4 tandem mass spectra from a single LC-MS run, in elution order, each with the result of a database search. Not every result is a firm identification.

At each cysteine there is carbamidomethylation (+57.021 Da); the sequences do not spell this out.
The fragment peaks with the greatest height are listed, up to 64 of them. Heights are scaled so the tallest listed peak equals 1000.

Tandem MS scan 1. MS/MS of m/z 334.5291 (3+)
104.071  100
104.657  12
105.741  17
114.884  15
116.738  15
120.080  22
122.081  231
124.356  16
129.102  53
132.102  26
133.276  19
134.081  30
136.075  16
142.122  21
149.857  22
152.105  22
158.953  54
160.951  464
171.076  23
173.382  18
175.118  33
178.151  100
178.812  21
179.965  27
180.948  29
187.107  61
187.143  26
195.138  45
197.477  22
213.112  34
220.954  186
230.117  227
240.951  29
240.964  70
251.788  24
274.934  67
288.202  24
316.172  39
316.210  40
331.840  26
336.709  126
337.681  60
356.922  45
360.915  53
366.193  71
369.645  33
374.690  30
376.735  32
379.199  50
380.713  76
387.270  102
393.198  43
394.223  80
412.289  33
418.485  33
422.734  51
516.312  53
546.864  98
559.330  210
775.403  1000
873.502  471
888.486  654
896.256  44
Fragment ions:
mz,ion
132.10,y_1
187.14,a_2
288.20,y_2
336.71,y_5++
387.27,y_3
394.22,y_6++
516.31,y_4
888.49,y_7
Ranked matches:
1. LTDREVRL (prob. 99%)
Calculated monoisotopic mass: 1000.5665 Da
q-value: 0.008
Measured neutral mass: 1000.565 Da

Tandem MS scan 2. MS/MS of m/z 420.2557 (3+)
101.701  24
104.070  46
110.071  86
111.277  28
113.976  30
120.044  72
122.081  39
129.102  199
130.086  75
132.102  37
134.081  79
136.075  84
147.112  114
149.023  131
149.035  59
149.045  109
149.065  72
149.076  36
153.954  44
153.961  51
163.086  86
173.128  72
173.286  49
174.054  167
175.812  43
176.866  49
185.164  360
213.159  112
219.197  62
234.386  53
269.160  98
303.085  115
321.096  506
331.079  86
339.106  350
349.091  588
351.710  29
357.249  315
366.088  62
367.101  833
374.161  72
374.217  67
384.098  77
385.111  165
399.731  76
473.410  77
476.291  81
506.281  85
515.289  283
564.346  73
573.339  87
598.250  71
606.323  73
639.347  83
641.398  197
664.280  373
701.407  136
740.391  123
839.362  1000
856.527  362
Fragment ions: no assignments
Ranked matches: no reliable match
Measured neutral mass: 1257.745 Da

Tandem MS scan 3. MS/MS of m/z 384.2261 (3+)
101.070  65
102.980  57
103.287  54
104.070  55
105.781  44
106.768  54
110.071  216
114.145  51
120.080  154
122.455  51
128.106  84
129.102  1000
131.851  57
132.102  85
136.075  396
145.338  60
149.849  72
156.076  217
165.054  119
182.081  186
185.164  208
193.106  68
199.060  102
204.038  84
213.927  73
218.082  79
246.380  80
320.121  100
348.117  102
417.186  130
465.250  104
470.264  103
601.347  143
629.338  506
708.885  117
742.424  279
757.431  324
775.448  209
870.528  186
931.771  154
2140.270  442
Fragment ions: no assignments
Ranked matches: none found
Measured neutral mass: 1149.656 Da

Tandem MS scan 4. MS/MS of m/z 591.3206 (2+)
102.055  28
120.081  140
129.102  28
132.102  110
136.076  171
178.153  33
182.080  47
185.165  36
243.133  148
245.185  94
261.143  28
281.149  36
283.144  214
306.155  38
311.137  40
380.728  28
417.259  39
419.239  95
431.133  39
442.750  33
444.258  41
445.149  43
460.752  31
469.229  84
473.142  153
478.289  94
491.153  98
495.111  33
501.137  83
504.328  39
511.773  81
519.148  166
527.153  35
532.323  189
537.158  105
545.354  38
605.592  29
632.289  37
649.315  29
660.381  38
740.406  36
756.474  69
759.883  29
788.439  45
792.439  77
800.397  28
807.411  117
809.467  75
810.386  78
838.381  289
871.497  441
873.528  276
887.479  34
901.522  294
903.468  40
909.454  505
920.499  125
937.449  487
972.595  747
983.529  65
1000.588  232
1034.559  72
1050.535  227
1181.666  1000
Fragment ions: no assignments
Ranked matches: no reliable match
Measured neutral mass: 1180.627 Da

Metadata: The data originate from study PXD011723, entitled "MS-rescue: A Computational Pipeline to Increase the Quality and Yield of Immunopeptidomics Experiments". Source organism: Homo sapiens. Experimental condition: strain: Jurkat; material: cells; health: T-cell acute lymphoblastic leukemia; treatment: lysis with sodium deoxycholate; dose: 0.25% (w/v); extract: HLA class I immunoprecipitation (W6/32); fraction: pooled even fractions. No enzymatic digestion preceded the measurement of these peptides. For these measurements the instrument was Orbitrap Fusion Lumos.